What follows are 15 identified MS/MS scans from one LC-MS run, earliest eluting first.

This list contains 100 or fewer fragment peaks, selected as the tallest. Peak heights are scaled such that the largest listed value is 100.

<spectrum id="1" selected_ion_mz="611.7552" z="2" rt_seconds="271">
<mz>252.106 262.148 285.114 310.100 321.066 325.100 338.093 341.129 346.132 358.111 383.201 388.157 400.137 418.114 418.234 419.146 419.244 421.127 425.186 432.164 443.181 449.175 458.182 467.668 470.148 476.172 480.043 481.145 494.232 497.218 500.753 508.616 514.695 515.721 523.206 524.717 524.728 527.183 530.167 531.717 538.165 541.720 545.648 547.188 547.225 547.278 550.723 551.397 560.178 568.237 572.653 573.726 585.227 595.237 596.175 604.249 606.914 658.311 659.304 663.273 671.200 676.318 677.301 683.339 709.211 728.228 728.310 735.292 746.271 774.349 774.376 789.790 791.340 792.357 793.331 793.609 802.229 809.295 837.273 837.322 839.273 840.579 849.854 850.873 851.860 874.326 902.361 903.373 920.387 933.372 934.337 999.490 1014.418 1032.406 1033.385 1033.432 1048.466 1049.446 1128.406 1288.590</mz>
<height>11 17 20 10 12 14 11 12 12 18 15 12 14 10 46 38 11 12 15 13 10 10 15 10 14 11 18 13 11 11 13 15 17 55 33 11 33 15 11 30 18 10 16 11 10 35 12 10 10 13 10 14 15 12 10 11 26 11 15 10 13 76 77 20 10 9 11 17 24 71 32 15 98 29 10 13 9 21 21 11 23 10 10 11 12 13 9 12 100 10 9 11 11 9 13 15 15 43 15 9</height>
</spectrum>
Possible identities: {"SSQEDEEGVSR": "confident, 99%"}
Fragment annotation: 262.148 -> y2; 285.114 -> b3-H2O; 418.234 -> y4; 432.164 -> b4; 515.721 -> y9-H2O++; 524.728 -> y9++; 530.167 -> b5-NH3; 547.188 -> b5; 547.278 -> y5; 568.237 -> y10++; 658.311 -> y6-H2O; 659.304 -> y6-NH3; 676.318 -> y6; 791.340 -> y7; 902.361 -> y8-H2O; 903.373 -> y8-NH3; 920.387 -> y8; 1048.466 -> y9

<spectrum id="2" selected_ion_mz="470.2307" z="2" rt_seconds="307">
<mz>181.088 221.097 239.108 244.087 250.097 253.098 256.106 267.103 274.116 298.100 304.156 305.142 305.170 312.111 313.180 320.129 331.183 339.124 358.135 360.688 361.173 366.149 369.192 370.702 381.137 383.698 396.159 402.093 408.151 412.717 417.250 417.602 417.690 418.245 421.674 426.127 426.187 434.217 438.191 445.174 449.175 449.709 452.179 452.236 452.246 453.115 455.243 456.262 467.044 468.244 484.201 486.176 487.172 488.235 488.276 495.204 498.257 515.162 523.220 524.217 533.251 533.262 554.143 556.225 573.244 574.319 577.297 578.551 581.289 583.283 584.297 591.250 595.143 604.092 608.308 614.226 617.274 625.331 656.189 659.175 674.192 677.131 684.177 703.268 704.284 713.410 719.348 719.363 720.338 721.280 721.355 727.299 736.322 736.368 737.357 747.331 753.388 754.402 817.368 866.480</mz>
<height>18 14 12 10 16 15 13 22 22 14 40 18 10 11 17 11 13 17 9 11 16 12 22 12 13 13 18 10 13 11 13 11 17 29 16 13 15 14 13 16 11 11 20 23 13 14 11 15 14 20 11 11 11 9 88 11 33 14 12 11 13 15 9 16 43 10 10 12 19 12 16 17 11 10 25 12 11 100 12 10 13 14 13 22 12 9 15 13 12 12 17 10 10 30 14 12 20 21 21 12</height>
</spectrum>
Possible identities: {"DAQHALER": "confident, 99%"}
Fragment annotation: 298.100 -> b3-NH3; 304.156 -> y2; 412.717 -> y7++; 417.250 -> y3; 452.179 -> b4; 488.276 -> y4; 523.220 -> b5; 608.308 -> y5-NH3; 625.331 -> y5; 736.368 -> y6-NH3; 747.331 -> b7-H2O; 753.388 -> y6

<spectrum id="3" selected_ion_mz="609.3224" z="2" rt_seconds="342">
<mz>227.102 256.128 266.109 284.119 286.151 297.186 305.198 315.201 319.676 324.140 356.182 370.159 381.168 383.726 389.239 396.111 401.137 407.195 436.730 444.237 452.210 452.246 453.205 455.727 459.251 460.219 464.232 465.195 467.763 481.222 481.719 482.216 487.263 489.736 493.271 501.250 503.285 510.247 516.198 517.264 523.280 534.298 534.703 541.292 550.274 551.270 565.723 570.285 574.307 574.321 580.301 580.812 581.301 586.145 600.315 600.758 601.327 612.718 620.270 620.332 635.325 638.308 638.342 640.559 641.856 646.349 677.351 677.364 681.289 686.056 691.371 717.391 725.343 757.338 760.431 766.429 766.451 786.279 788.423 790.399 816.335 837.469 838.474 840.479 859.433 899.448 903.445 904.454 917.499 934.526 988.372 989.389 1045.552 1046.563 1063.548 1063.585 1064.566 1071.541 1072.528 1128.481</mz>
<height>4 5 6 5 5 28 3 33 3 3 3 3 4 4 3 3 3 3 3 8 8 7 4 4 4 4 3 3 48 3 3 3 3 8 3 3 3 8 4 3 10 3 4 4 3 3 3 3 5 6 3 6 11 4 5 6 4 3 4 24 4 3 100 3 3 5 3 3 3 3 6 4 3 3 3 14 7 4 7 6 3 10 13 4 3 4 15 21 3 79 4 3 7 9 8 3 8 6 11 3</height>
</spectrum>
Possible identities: {"GPEPAKPPEPAK": "confident, 99%"}
Fragment annotation: 227.102 -> int(PE); 256.128 -> a3; 266.109 -> b3-H2O; 284.119 -> b3; 315.201 -> y3; 319.676 -> y6++; 381.168 -> b4; 383.726 -> y7++; 444.237 -> y4; 452.210 -> b5; 452.246 -> int(KPPE); 459.251 -> y9-NH3++; 467.763 -> y9++; 523.280 -> y5-H2O; 541.292 -> y5; 580.301 -> b6; 580.812 -> y11++; 600.315 -> p-H2O++; 620.332 -> y6-H2O; 638.342 -> y6; 677.364 -> b7; 766.451 -> y7; 837.469 -> y8; 903.445 -> b9; 917.499 -> y9-NH3; 934.526 -> y9; 1045.552 -> y10-H2O; 1046.563 -> y10-NH3; 1063.585 -> y10; 1071.541 -> b11

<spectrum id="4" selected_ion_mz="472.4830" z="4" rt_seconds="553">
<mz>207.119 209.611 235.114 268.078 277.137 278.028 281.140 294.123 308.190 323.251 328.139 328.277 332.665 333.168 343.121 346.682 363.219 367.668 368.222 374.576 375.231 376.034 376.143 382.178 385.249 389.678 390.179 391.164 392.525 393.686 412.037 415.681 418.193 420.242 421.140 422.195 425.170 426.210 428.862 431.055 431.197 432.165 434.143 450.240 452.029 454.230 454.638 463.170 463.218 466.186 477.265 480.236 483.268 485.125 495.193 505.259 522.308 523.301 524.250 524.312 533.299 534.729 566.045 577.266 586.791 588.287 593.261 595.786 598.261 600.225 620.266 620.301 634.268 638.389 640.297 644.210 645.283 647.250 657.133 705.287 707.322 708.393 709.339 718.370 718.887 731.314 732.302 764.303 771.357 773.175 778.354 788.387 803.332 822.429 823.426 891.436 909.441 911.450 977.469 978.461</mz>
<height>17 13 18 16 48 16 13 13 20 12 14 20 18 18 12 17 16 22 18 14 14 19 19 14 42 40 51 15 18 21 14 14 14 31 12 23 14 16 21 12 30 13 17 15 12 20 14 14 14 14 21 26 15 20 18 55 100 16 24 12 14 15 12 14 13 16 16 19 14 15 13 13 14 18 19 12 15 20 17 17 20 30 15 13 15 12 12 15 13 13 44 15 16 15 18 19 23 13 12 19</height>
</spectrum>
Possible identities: {"GGRPHGTDTVSNWHRPL": "probable, 90%"}
Fragment annotation: 368.222 -> y3-NH3; 385.249 -> y3; 389.678 -> b8++; 431.197 -> b9-H2O++; 477.265 -> a5; 505.259 -> b5; 522.308 -> y4; 524.250 -> b11-H2O++; 708.393 -> y5; 778.354 -> b8; 822.429 -> y6; 891.436 -> y7-H2O; 909.441 -> y7; 978.461 -> b10

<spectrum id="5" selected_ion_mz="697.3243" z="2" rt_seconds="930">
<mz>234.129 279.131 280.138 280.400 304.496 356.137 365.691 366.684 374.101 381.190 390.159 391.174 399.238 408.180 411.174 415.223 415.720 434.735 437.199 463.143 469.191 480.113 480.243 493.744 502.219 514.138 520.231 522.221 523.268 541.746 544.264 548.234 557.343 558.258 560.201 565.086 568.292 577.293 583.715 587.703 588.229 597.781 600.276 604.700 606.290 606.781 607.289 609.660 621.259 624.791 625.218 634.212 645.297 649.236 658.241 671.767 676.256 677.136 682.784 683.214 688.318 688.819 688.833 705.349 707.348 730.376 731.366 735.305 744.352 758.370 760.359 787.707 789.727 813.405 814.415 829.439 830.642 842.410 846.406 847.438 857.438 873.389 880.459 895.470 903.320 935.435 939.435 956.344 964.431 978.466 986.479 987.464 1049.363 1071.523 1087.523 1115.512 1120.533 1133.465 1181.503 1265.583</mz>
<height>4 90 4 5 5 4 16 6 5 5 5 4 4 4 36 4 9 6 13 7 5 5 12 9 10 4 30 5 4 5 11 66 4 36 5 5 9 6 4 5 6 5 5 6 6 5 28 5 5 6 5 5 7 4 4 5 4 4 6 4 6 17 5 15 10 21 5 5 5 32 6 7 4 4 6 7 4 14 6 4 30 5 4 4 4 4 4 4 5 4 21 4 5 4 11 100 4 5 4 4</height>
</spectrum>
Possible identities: {"LC(cam)HHPIVEEPY": "confident, 99%"}
Fragment annotation: 279.131 -> y2; 390.159 -> y3-H2O; 411.174 -> b3; 493.744 -> b8++; 548.234 -> b4; 558.258 -> b9++; 568.292 -> int(PIVEE); 597.781 -> b10-H2O++; 606.781 -> b10++; 688.318 -> p-H2O++; 688.819 -> p-NH3++; 730.376 -> a6; 758.370 -> b6; 829.439 -> a7; 846.406 -> y7; 857.438 -> b7; 986.479 -> b8; 1087.523 -> a9; 1115.512 -> b9; 1120.533 -> y9

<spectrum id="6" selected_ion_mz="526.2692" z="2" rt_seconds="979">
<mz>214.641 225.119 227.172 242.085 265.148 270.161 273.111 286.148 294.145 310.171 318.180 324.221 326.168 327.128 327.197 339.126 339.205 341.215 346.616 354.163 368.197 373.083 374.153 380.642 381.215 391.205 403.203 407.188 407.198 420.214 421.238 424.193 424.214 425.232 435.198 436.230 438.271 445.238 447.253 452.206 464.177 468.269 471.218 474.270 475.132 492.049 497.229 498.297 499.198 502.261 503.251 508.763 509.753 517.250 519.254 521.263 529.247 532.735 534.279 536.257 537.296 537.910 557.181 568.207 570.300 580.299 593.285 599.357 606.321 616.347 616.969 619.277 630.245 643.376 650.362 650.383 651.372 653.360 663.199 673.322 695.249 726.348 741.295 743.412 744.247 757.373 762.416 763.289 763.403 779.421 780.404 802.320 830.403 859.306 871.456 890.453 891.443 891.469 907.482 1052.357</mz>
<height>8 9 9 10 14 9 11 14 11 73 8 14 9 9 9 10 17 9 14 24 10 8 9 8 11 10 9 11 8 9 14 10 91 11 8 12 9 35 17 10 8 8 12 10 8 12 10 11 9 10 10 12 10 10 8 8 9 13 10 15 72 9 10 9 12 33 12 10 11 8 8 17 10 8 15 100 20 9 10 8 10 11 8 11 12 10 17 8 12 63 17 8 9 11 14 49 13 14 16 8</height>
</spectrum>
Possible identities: {"GSQELLNYK": "confident, 99%"}
Fragment annotation: 310.171 -> y2; 341.215 -> int(LLN); 381.215 -> y6-H2O++; 407.188 -> y3-NH3; 424.214 -> y3; 445.238 -> y7-H2O++; 497.229 -> b5-H2O; 537.296 -> y4; 650.383 -> y5; 779.421 -> y6; 890.453 -> y7-NH3; 907.482 -> y7

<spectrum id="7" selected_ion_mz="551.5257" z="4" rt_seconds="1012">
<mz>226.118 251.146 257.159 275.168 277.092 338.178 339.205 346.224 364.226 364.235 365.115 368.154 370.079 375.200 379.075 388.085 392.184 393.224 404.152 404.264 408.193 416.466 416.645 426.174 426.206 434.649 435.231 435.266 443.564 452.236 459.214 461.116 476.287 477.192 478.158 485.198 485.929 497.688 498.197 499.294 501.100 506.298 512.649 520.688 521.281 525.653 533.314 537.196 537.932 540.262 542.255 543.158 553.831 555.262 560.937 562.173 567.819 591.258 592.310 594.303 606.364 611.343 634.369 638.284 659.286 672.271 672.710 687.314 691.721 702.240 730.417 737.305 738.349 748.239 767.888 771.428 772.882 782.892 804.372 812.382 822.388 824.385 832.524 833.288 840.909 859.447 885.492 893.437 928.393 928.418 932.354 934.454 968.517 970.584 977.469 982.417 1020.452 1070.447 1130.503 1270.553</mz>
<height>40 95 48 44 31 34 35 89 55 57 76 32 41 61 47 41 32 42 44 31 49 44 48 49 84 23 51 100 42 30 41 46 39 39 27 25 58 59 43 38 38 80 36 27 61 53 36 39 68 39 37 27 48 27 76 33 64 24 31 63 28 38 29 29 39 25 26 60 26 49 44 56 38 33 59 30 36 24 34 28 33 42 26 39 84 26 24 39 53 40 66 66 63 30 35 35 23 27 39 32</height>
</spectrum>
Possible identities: {"HILAAHQIIHSC(cam)TESMVQK": "confident, 99%"}
Fragment annotation: 251.146 -> b2; 257.159 -> y2-H2O; 275.168 -> y2; 346.224 -> b3-H2O; 364.235 -> b3; 435.266 -> b4; 499.294 -> b9++; 506.298 -> b5; 537.932 -> b14+++; 567.819 -> b10++; 592.310 -> y5; 611.343 -> b11++; 771.428 -> b7; 804.372 -> y7-H2O; 822.388 -> y7; 840.909 -> b15-H2O++; 982.417 -> y8

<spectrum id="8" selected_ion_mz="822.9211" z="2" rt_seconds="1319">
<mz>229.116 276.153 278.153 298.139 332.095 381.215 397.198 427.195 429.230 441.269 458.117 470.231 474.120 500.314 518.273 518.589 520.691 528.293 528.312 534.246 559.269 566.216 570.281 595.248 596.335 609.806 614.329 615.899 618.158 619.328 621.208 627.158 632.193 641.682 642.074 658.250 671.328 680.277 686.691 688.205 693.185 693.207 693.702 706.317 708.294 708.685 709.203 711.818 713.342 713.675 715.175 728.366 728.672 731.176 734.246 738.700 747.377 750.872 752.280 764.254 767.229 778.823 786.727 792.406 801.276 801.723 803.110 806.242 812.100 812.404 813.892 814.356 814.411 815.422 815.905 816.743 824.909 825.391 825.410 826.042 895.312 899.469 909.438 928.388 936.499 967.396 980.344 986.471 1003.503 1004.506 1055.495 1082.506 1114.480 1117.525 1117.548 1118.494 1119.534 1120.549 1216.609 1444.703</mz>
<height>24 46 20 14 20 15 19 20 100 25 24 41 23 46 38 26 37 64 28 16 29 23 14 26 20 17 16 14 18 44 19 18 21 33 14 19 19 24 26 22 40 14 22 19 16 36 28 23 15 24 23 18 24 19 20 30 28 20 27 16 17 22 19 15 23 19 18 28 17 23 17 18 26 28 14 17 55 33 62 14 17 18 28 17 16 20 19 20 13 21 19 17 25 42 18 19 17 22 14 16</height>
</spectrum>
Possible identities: {"VTDLVNQQQTLEEK": "confident, 99%"}
Fragment annotation: 276.153 -> y2; 298.139 -> b3-H2O; 429.230 -> b4; 518.273 -> y4; 528.312 -> b5; 559.269 -> y9++; 619.328 -> y5; 747.377 -> y6; 814.411 -> p-NH3++; 986.471 -> y8-NH3; 1003.503 -> y8; 1117.548 -> y9; 1216.609 -> y10; 1444.703 -> y12

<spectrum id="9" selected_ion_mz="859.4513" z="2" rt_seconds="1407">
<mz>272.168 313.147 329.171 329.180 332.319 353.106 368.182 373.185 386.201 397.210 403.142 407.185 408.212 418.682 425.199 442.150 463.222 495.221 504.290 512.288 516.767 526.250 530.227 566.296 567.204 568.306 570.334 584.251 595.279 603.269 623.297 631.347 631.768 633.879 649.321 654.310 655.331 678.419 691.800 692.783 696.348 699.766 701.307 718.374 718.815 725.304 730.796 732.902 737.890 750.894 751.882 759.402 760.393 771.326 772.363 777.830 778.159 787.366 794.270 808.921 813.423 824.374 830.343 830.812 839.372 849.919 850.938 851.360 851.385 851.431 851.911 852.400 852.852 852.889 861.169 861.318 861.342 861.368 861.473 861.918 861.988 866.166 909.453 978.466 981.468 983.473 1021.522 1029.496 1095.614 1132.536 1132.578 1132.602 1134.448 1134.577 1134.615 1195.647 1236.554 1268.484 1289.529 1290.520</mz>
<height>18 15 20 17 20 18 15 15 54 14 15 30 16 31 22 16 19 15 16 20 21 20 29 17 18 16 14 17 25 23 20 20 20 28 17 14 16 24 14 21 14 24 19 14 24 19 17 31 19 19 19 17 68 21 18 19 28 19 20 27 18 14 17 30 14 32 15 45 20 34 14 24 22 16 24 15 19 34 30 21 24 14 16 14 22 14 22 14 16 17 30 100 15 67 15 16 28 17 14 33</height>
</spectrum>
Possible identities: {"TVQEKPEAVLTSYPR": "probable, 90%"}
Fragment annotation: 272.168 -> y2; 329.180 -> b3; 568.306 -> b5-H2O; 718.374 -> y6-H2O; 750.894 -> y13-NH3++; 759.402 -> y13++; 808.921 -> y14++; 850.938 -> p-NH3++; 1095.614 -> b10; 1132.602 -> y10

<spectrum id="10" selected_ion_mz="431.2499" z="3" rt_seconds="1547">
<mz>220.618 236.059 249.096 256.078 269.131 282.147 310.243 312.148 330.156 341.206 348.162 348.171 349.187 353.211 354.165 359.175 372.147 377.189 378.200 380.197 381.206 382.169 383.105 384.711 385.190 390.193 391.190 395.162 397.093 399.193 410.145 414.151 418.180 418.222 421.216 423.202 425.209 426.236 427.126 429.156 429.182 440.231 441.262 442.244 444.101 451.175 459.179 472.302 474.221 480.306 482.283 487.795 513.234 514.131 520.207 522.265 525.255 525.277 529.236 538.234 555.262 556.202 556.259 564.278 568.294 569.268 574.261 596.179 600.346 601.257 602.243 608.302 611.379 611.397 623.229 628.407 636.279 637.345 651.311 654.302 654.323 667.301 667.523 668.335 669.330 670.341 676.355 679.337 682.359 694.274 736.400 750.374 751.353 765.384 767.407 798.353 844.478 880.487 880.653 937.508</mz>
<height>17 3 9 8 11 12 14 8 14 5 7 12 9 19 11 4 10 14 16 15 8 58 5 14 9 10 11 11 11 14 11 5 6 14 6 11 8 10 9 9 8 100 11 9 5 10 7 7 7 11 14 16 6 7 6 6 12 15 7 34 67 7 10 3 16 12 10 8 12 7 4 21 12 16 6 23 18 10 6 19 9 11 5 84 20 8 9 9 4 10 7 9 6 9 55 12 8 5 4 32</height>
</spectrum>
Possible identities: {"LIQGLVLDHGAR": "confident, 99%"}
Fragment annotation: 220.618 -> y4++; 269.131 -> y5-H2O++; 423.202 -> y4-NH3; 440.231 -> y4; 441.262 -> int(LVLD); 538.234 -> y5-NH3; 555.262 -> y5; 651.311 -> y6-NH3; 668.335 -> y6; 750.374 -> y7-NH3; 767.407 -> y7; 880.487 -> y8; 937.508 -> y9

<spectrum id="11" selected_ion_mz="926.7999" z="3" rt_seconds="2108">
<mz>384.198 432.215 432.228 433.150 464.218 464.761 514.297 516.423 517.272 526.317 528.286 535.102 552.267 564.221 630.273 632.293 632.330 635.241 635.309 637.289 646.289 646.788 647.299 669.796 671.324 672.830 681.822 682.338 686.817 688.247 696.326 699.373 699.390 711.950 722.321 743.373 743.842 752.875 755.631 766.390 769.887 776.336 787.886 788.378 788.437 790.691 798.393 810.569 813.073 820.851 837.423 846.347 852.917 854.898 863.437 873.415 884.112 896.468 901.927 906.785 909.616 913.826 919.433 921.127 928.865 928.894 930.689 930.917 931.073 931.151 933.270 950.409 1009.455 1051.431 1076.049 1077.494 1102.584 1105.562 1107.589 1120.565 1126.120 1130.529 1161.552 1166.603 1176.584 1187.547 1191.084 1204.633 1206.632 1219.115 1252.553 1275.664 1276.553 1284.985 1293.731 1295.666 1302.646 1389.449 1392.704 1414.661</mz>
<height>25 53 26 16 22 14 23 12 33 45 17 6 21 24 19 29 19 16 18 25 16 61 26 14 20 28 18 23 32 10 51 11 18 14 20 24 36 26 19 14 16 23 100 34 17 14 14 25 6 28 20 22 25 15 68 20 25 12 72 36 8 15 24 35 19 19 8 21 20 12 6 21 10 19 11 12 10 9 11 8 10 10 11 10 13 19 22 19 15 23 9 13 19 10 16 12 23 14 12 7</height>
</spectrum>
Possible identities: {"AGTLSTTGHSTNYVIAVEIPTHQPQR": "probable, 90%"}
Fragment annotation: 432.228 -> y7++; 464.218 -> int(PTHQ); 528.286 -> y4; 632.330 -> b7; 637.289 -> b13-H2O++; 646.289 -> b13++; 671.324 -> b8-H2O; 686.817 -> b14-H2O++; 743.373 -> b15-H2O++; 743.842 -> b15-NH3++; 766.390 -> y6; 787.886 -> b16++; 837.423 -> b17++; 863.437 -> y7; 884.112 -> y24+++; 901.927 -> b18++; 921.127 -> p-NH3+++; 1105.562 -> y9; 1204.633 -> y10; 1275.664 -> y11; 1302.646 -> b25++

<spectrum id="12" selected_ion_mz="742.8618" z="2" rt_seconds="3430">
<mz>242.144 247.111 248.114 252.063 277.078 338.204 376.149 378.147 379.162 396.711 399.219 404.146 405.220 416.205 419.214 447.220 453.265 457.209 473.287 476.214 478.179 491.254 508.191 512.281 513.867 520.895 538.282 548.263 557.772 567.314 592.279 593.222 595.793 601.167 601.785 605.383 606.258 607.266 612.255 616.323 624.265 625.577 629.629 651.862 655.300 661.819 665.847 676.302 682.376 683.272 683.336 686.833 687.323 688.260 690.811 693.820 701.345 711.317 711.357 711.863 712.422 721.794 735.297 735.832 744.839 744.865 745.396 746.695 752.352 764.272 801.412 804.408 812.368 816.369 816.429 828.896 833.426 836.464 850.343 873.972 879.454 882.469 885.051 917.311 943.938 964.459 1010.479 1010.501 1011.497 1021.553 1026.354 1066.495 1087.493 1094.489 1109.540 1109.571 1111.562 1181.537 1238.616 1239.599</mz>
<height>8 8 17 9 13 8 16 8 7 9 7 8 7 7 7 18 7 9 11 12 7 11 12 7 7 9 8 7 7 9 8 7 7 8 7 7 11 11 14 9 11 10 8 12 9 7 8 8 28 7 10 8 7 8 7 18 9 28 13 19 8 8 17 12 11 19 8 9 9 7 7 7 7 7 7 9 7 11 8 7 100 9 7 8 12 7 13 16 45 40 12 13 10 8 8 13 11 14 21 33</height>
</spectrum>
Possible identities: {"VM(ox)EVMPLMYDLK": "probable, 90%"}
Fragment annotation: 247.111 -> b2; 376.149 -> b3; 457.209 -> b4-H2O; 538.282 -> y4; 606.258 -> b5; 879.454 -> y7; 1010.501 -> y8; 1109.571 -> y9; 1238.616 -> y10

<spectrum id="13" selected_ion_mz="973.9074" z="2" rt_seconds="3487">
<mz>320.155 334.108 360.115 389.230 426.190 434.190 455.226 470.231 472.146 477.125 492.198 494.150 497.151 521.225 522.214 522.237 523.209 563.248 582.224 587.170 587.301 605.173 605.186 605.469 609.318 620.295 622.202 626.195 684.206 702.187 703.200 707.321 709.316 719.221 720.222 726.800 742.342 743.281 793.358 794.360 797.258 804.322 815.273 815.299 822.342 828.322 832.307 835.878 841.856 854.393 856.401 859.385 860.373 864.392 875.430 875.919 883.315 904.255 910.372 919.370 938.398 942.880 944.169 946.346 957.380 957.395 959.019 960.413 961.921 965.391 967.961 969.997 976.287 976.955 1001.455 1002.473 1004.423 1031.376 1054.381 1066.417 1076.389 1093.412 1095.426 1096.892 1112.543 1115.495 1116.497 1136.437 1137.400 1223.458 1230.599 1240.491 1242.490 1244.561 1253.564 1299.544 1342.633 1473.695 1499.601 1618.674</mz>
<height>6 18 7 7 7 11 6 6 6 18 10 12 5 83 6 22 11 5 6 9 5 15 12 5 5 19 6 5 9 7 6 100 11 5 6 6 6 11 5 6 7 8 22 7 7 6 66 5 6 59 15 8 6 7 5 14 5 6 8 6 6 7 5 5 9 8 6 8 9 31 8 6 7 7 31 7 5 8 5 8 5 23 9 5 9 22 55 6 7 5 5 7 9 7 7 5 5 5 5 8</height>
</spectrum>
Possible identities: {"DDMDQNLNFFSVSSDGR": "confident, 99%"}
Fragment annotation: 334.108 -> a3; 434.190 -> y4; 470.231 -> int(QNLN); 477.125 -> b4; 521.225 -> y5; 587.170 -> b5-H2O; 605.186 -> b5; 620.295 -> y6; 702.187 -> b6-NH3; 707.321 -> y7; 719.221 -> b6; 793.358 -> y14++; 815.273 -> b7-NH3; 832.307 -> b7; 854.393 -> y8; 946.346 -> b8; 965.391 -> p-NH3++; 1001.455 -> y9; 1076.389 -> b9-NH3; 1093.412 -> b9; 1115.495 -> y10; 1223.458 -> b10-NH3; 1240.491 -> b10; 1342.633 -> y12

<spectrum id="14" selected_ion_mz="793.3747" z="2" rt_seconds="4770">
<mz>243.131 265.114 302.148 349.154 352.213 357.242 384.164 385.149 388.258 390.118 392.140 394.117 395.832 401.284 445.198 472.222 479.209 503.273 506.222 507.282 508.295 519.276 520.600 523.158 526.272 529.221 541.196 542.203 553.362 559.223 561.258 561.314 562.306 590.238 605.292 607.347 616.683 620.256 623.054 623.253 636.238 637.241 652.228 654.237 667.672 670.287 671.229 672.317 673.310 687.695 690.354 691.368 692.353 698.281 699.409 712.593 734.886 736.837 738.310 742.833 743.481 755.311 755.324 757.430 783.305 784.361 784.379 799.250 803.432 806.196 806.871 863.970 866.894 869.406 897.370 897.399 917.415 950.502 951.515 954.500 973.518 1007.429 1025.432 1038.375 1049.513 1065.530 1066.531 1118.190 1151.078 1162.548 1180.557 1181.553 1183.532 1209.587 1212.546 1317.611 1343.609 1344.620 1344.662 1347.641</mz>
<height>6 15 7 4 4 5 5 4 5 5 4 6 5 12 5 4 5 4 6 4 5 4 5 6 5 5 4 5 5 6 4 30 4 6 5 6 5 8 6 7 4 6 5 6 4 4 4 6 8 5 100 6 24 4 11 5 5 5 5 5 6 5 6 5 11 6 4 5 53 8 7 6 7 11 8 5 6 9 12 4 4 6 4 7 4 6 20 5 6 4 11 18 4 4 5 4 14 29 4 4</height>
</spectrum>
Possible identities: {"IEYDDFIEC(cam)LLR": "confident, 99%"}
Fragment annotation: 243.131 -> b2; 401.284 -> y3; 523.158 -> int(EYDD); 561.314 -> y4; 636.238 -> b5; 672.317 -> y10++; 690.354 -> y5; 736.837 -> y11++; 783.305 -> b6; 784.379 -> p-H2O++; 803.432 -> y6; 950.502 -> y7; 1007.429 -> b8-H2O; 1025.432 -> b8; 1065.530 -> y8; 1162.548 -> y9-H2O; 1180.557 -> y9; 1343.609 -> y10

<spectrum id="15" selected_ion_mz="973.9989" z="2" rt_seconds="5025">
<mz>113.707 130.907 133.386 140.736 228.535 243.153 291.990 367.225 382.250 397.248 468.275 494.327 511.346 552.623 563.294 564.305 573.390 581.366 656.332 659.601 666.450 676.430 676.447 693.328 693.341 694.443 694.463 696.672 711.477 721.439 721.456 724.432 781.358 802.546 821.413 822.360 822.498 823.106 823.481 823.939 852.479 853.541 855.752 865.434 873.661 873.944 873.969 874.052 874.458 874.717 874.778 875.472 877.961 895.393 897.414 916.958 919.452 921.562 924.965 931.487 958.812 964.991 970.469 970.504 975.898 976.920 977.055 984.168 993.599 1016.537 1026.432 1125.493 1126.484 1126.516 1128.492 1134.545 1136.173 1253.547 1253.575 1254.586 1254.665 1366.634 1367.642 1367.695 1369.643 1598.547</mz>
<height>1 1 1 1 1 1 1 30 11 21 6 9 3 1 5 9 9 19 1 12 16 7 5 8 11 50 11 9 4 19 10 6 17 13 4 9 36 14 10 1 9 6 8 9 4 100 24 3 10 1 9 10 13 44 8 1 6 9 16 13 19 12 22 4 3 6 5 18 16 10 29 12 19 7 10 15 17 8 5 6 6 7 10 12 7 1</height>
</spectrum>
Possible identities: {"VTPVALLQVMDSMGMINK": "confident, 99%"}
Fragment annotation: 397.248 -> b4; 468.275 -> b5; 494.327 -> int(PVALL); 581.366 -> b6; 666.450 -> a7; 676.447 -> b7-H2O; 693.341 -> y6; 694.443 -> b7; 822.498 -> b8; 865.434 -> y16-NH3++; 873.944 -> y16++; 895.393 -> y8; 921.562 -> b9; 964.991 -> p-H2O++; 1026.432 -> y9; 1125.493 -> y10; 1253.575 -> y11; 1254.586 -> y11 M+1; 1254.665 -> b12; 1366.634 -> y12; 1367.642 -> y12 M+1; 1367.695 -> b13-H2O

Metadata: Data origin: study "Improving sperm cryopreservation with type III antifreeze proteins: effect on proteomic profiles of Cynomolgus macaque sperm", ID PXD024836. Washed sperm were sonicated in lysis buffer, and protein was quantified by BCA and digested with trypsin. Peptides were separated on a 25 cm C18 column with a nanoElute UHPLC and analysed label-free on a timsTOF Pro in PASEF mode. The sample: organism: Macaca fascicularis; material: sperm. Digestion: trypsin. The spectra were recorded on timsTOF Pro.